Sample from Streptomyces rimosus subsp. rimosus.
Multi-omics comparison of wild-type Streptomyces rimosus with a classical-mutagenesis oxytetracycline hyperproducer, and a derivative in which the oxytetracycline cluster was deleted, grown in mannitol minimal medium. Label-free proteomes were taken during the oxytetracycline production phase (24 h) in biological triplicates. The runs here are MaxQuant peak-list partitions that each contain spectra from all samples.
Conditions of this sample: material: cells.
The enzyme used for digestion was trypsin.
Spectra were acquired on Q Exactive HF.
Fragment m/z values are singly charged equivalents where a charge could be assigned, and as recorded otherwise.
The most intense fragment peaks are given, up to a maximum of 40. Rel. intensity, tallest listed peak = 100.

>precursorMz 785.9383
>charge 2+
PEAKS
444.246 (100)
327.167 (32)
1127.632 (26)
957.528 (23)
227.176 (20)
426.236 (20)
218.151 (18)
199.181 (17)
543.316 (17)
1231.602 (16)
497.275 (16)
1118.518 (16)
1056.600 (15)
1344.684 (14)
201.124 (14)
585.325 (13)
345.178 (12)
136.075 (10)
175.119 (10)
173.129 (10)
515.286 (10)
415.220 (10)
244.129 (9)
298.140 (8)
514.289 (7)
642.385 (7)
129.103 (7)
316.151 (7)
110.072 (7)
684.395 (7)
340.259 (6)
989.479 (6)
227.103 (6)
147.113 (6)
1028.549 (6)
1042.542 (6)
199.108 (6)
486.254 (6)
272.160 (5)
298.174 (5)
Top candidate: SGVTVAVSDIVVPEAK, 99%
Modifications: none | Share of listed intensity explained: 67% | Backbone bonds with an ion: 10 of 15 | Organism: Streptomyces rimosus | Neutral mass: 1569.862 Da | Stretches of unproven order: S1-V3, S8-I10, P13-E14
Assignments:
147.113	y_1+
218.151	y_2+
543.316	y_5+
642.385	y_6+
957.528	y_9+
1056.600	y_10+
244.129	b_3+
345.178	b_4+
444.246	b_5+
515.286	b_6+
1127.632	b_12+
129.103	y_1-H2O+
201.124	y_2-NH3+
327.167	b_4-H2O+
426.236	b_5-H2O+
497.275	b_6-H2O+
199.108	internal PE-CO
227.103	internal PE
272.160	internal TVA
298.140	internal PEA
316.151	internal SDI
415.220	internal VSDI